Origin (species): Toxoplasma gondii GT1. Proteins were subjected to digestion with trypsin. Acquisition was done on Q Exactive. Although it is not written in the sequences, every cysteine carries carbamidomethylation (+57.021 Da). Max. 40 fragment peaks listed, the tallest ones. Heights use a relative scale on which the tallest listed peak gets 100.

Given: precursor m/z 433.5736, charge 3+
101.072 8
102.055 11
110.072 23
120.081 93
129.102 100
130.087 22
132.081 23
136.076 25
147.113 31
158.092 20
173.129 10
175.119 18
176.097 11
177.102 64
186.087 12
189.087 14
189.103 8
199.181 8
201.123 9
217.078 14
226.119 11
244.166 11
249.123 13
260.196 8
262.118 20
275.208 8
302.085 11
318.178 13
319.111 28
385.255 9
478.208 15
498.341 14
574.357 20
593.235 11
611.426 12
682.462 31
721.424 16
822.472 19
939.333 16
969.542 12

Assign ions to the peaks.
ion	m/z
E immonium	102.055
F immonium	120.081
y1-H2O	129.102
y1-NH3	130.087
y1	147.113
a2	173.129
b2	201.123
y2	275.208
y5	574.357
y6	721.424
y7	822.472
y8	969.542

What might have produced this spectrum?
LSEFTFAEVKK
ID confidence: secure

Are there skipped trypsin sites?
1, C-terminal to K10.